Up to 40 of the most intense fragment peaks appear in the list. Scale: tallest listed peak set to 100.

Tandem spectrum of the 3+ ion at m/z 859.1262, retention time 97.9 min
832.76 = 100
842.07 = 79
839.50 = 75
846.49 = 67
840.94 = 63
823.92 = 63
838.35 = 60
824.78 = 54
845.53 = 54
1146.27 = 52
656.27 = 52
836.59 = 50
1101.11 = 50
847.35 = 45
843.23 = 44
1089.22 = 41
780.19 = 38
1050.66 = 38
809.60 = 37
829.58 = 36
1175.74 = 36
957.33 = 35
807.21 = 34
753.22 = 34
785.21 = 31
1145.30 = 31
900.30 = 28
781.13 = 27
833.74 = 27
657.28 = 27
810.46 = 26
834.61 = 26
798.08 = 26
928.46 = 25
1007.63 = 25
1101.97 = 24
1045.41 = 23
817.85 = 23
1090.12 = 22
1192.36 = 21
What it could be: {"[+57.0215]-LQPGPVGLLDTIEDLGDEPALSLR": "35%", "none of these": "65%"}
Precursor neutral mass: 2574.357 Da
Fragment assignments:
832.76 = 100 ?
842.07 = 79 ?
839.50 = 75 ?
846.49 = 67 ?
840.94 = 63 ?
823.92 = 63 ?
838.35 = 60 b16++
824.78 = 54 ?
845.53 = 54 ?
1146.27 = 52 ?
656.27 = 52 y6
836.59 = 50 ?
1101.11 = 50 b21++
847.35 = 45 ?
843.23 = 44 ?
1089.22 = 41 ?
780.19 = 38 ?
1050.66 = 38 ?
809.60 = 37 ?
829.58 = 36 ?
1175.74 = 36 ?
957.33 = 35 y9
807.21 = 34 ?
753.22 = 34 b14++
785.21 = 31 y7
1145.30 = 31 ?
900.30 = 28 y8
781.13 = 27 ?
833.74 = 27 ?
657.28 = 27 y6 13C
810.46 = 26 ?
834.61 = 26 ?
798.08 = 26 ?
928.46 = 25 ?
1007.63 = 25 ?
1101.97 = 24 ?
1045.41 = 23 ?
817.85 = 23 ?
1090.12 = 22 ?
1192.36 = 21 ?

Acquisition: Digestion was done with trypsin. Dissociation method: CID. Fragments were measured at unit resolution, so match them within 0.5 m/z.